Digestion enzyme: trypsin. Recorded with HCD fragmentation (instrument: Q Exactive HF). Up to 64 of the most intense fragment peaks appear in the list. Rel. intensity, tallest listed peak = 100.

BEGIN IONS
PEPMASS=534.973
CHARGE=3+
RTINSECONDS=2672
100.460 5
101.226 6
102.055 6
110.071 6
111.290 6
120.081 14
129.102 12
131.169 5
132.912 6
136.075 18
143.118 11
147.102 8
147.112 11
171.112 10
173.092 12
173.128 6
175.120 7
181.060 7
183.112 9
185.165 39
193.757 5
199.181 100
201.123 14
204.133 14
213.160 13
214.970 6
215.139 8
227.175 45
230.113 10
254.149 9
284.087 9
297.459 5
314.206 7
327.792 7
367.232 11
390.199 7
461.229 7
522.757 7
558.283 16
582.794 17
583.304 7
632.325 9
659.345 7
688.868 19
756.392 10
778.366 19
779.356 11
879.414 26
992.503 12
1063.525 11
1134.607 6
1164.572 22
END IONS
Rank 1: unknown
Neutral mass: 1601.897 Da